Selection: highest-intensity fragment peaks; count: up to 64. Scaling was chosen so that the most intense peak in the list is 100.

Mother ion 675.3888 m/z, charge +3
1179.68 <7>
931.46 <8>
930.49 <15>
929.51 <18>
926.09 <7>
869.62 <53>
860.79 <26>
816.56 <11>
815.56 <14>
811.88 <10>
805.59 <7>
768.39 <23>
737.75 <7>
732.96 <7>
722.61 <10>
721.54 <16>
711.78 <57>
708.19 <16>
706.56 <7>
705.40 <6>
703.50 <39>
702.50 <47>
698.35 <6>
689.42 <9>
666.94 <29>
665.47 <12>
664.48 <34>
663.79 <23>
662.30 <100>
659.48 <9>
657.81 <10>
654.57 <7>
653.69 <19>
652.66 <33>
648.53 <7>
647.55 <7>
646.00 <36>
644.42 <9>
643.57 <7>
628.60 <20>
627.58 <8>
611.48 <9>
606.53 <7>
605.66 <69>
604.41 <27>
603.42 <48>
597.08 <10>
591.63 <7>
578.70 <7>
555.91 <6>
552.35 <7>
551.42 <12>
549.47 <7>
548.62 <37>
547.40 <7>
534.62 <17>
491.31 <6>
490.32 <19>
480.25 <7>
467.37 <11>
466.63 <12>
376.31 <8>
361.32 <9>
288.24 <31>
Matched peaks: y2 +LR at 288.24, y4 +SD at 490.32, y5 +I at 603.42, y6 +V at 702.50, y7 +L at 815.56, y8 +N at 929.51, y11^2+ +PNY at 652.66, y13^2+ +LG at 737.75, b2 +(+229.16)-IH at 480.25, b3 +A at 551.42, b4 +L at 664.48, b5 +G at 721.54, b5^2+ at 361.32, b8^2+ +PNY at 548.62, b9^2+ +N at 605.66, b10^2+ +L at 662.30, b11^2+ +V at 711.78, b12^2+ +I at 768.39, b13^2+ +S at 811.88, y11-18^2+ at 643.57, y4 isotope at 491.31, b4 isotope at 665.47
Peptide: (+229.16)-IHALGPNYNLVISDLR [almost certain, 99%]
Chemical formula: C89[13C]4H151N24[15N]O25
Calculated mass: 2023.1417 Da
Precursor error: +1.4 ppm
Share of listed intensity explained: 52%
Backbone bonds with an ion: 11 of 15
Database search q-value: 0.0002
From protein: SLAM family member 5 (CD84, Q9UIB8)
Position in protein: 85-100
Protein's organism: Homo sapiens
Order not shown by the fragments: I1-H2, P6-Y8, L15-R16

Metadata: The sample was obtained from Homo sapiens. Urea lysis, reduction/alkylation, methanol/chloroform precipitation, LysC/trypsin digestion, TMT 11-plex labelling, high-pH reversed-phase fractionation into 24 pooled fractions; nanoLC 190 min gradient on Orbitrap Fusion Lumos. Recorded for this sample: run type: fraction series; strain: Jurkat; material: cells; health: T-cell acute lymphoblastic leukemia cell line; time: 4 hours; tmt channels: vehicle (DMSO) x3, ALV1 1 µM, ALV2 1 µM; fraction: 24. The proteins underwent trypsin digestion. The fragmentation method was CID, and the measurements were made on Orbitrap Fusion Lumos. Low-resolution MS/MS; allow 0.5 m/z on fragment masses.